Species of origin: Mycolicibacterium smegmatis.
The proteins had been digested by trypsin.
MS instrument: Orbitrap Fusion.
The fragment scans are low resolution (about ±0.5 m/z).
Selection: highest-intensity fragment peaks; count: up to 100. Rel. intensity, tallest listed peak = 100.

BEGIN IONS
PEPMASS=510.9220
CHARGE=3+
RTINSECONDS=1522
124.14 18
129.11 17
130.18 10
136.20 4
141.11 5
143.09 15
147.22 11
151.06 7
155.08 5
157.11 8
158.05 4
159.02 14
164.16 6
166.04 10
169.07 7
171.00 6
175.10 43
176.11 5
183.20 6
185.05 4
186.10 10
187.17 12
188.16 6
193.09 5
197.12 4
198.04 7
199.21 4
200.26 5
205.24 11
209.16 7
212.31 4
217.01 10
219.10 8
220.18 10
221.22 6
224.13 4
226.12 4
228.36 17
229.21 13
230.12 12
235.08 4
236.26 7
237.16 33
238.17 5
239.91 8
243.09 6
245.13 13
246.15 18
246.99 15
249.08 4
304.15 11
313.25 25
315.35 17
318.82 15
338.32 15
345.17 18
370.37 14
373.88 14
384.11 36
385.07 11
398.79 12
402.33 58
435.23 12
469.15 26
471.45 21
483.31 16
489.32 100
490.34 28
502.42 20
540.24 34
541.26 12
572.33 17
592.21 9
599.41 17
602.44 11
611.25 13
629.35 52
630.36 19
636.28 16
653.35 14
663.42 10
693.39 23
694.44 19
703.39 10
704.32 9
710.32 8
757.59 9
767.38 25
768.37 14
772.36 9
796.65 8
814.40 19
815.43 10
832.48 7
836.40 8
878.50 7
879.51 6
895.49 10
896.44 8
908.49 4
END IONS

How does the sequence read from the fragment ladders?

A precursor at m/z 510.9220 with charge 3+ means a neutral mass of 1529.744 Da.

y series, reading in from the C-terminus, initial value water plus a proton (19.018):
y1 175.10: +156.08 = R
y2 246.15: +71.05 = A
y3 345.17: +99.02 = V
y4 402.33: +57.16 = G
y5 489.32: +86.99 = S
y6 636.28: +146.96 = possibly F, or M(+15.99)
y7 693.39: +57.11 = G
y(n) 878.50: +185.11 = a gap that could be A + N, or G + K/Q
The last y ion falls 652.25 short of MH+, which corresponds to a gap of unknown composition

b ions, from the N-terminus, starting at a proton (1.007):
b2 237.16: +236.15 = a gap that could be H + V
b4 483.31: +246.15 = a gap that could be D + M, or F + V, or M(+15.99) + V
b5 540.24: +56.93 = G
b6 653.35: +113.11 = L/I
b7 710.32: +56.97 = G
b8 767.38: +57.06 = G
b(n) 895.49: +128.11 = a gap that could be K/Q, or A + G

The complement of y 693.39 lies 70.99 from b 767.38: A

That gives [236.15][246.15]GLGGAG[146.96]SGVAR; these steps do not settle the rest. Each L may be isoleucine.

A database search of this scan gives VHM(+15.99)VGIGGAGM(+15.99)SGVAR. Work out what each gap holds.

VH accounts for the 236.15 gap (calc. 236.127).
M(+15.99)V accounts for the 246.15 gap (calc. 246.104).
M(+15.99) accounts for the 146.96 gap (calc. 147.035).
Total: 1529.744 Da calculated, 1529.744 Da from the precursor.

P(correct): 0.99
Fragment matches:
mz,ion
157.11,y1-H2O
175.10,y1
209.16,a2
219.10,b2-H2O
237.16,b2
246.15,y2
345.17,y3
384.11,b3 or b8++
402.33,y4
483.31,b4
489.32,y5
490.34,y5 isotope
540.24,b5
541.26,b5 isotope
636.28,y6
653.35,b6
693.39,y7
710.32,b7
767.38,b8
768.37,b8 isotope
878.50,y10
895.49,b10